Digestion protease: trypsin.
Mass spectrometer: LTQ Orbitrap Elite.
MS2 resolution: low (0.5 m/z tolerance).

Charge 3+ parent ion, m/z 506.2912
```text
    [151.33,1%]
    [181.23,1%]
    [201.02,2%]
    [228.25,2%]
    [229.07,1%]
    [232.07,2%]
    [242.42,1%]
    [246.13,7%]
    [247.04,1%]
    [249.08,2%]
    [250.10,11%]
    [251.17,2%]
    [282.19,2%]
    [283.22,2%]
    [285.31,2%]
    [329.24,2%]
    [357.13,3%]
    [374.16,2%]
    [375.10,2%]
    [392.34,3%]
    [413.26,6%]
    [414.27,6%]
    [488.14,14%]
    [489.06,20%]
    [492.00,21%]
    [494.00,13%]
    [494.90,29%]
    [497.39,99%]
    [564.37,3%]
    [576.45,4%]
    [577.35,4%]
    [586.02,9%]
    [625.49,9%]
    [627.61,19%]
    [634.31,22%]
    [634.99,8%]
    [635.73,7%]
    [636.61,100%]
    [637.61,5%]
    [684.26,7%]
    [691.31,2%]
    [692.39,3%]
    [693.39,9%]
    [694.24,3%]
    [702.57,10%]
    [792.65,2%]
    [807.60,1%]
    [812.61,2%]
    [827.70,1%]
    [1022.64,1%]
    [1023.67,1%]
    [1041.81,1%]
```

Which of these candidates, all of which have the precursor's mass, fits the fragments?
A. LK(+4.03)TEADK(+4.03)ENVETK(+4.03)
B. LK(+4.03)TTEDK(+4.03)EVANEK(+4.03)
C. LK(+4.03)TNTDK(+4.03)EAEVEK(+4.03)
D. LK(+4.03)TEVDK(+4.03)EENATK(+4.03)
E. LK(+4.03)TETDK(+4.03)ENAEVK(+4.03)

Answer: E

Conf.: confident
Fragment ions:
246.13 b2
250.10 y2
329.24 b3-H2O
564.37 y5
586.02 y10^2
625.49 b11-H2O^2
627.61 y11-H2O^2
634.31 b11^2
636.61 y11^2
692.39 b6
693.39 y6
694.24 y6 iso1
702.57 y12^2